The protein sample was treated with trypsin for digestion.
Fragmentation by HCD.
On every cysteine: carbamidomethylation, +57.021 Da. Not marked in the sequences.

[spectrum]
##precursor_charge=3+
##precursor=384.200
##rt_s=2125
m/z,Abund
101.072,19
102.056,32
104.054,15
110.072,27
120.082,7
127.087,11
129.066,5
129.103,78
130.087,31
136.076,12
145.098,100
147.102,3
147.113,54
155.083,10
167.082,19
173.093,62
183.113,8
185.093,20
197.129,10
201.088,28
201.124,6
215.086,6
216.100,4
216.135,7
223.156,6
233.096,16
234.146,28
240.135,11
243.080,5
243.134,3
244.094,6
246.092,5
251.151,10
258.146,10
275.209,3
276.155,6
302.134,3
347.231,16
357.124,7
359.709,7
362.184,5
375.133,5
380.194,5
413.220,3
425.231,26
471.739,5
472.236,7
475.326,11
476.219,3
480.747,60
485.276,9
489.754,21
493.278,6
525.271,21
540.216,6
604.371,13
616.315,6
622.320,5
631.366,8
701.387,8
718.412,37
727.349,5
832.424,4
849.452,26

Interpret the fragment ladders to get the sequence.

A precursor at m/z 384.200 with charge 3+ means a neutral mass of 1149.578 Da.

Take water plus a proton (19.018) as the start and read the y series from the C-terminus:
y1 147.113: +128.095 = K
y2 234.146: +87.033 = S
y3 347.231: +113.085 = L/I
y4 475.326: +128.095 = K
y5 604.371: +129.045 = E
y6 718.412: +114.041 = N
y7 849.452: +131.040 = M
Mass difference, last y ion to MH+: 301.13 = an unread stretch

The b ladder begins at 1.007 (a proton) and is read from the N-terminus:
b2 173.093: +172.086 = perhaps A + T (order unknown)
b3 302.134: +129.041 = E

These steps get as far as <gap 172.086>EMNEKLSK, leaving the gaps open. L is written for L/I.

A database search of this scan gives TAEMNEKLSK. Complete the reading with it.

Gap 172.086 -> TA (172.085)
Its calculated mass is 1149.570 Da, and the precursor gives 1149.578.

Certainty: almost certain
Peak annotations:
  145.098 a2
  129.103 y1-H2O
  173.093 b2
  480.747 y8-H2O++
  147.113 y1
  718.412 y6
  102.056 E immonium
  130.087 y1-NH3
  234.146 y2
  201.088 int(AE)
  849.452 y7
  425.231 y7++
  489.754 y8++
  525.271 y9++
  347.231 y3
  104.054 M immonium
  604.371 y5
  240.135 int(EK-H2O)
  475.326 y4
  258.146 int(EK)
  155.083 b2-H2O
  485.276 int(NEKL)
  183.113 int(LS-H2O)
  701.387 y6-NH3
  216.135 y2-H2O
  359.709 y6++
  357.124 int(EMN-H2O)
  244.094 int(NE)
  201.124 int(LS)
  246.092 int(MN)
  375.133 int(EMN)
  216.100 int(NE-CO)
  832.424 y7-NH3
  302.134 b3